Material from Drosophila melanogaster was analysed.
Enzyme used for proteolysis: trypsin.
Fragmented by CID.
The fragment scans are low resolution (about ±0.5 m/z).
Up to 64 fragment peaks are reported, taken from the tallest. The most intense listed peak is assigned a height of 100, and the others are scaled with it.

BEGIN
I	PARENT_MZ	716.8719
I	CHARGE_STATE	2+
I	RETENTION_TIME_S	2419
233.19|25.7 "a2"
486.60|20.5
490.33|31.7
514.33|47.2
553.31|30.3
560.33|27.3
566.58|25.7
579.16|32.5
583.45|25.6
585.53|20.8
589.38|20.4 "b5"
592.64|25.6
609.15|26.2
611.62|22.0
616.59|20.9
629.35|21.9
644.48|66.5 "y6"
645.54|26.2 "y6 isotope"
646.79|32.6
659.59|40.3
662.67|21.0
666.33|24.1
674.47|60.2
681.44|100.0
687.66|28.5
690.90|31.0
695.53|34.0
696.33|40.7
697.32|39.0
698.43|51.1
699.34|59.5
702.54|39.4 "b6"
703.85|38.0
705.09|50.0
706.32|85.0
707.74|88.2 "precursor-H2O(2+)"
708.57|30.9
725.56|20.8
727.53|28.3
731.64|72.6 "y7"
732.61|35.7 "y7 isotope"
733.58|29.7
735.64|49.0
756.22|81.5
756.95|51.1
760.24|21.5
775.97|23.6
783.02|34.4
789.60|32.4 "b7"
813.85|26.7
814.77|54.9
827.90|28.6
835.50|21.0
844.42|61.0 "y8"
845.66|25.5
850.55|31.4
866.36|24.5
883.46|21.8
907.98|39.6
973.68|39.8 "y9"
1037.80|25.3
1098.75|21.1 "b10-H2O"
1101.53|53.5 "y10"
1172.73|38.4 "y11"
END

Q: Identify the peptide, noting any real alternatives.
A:
1. M(ox)LAQEISPTEIGK: very high

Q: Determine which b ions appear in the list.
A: b5, b6 and b7.

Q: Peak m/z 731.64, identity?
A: The signal at m/z 731.64 is annotated y7: the last 7 residues (SPTEIGK), charge 1+.

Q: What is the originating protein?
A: SD06626p (Chro, Q8T9D1), residues 1 to 13.

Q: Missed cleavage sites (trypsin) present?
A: It has none.